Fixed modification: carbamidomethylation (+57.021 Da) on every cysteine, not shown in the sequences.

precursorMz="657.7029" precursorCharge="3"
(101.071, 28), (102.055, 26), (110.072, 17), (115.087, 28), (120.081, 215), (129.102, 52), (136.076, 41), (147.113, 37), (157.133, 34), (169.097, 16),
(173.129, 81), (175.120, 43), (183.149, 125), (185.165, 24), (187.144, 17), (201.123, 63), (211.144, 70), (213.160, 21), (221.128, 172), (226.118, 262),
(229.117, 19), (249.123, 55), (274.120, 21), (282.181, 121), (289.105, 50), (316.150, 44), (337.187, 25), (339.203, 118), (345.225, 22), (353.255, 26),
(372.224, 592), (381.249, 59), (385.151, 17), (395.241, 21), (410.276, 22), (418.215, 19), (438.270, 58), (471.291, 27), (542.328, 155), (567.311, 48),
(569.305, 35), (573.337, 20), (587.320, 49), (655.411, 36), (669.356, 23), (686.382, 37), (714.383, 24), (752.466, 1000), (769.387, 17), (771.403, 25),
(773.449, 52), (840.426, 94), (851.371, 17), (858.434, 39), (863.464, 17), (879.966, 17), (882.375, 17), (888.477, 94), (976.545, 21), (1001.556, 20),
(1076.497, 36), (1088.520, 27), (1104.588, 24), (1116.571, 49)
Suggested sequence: TFPQLVEFGSIPIAVPQK [0.99]
Formula: C94H147N21O25
Monoisotopic mass: 1970.0877 Da
Mass error: -0.4 ppm
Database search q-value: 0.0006
Precursor neutral mass: 1970.087 Da
Matched peaks:
| m/z | ion |
|---|---|
| 752.466 | y7 |
| 372.224 | y3 |
| 226.118 | internal PQ |
| 120.081 | imm. F |
| 221.128 | a2 |
| 542.328 | y5 |
| 183.149 | internal IP-CO |
| 282.181 | internal PIA |
| 339.203 | internal PQL |
| 173.129 | internal SI-CO |
| 211.144 | internal IP |
| 201.123 | internal SI |
| 381.249 | internal PIAV |
| 438.270 | internal PQLV |
| 249.123 | b2 |
| 129.102 | y1-H2O |
| 587.320 | b5 |
| 567.311 | internal PQLVE |
| 147.113 | y1 |
| 686.382 | b6 |
| 655.411 | y6 |
| 569.305 | b5-H2O |
| 101.071 | imm. Q |
| 471.291 | y4 |
| 102.055 | imm. E |
| 185.165 | internal LV-CO |
| 714.383 | internal PQLVEF |
| 669.356 | b6-NH3 |
| 213.160 | internal LV |
| 229.117 | internal VE |

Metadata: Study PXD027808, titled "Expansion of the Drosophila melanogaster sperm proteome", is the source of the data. This sample is of Drosophila melanogaster origin. Sample details: strain: w1118; material: sperm from seminal vesicles; time: 7 days old; medium: cornmeal medium. enzyme=trypsin. For these measurements the instrument was Q Exactive.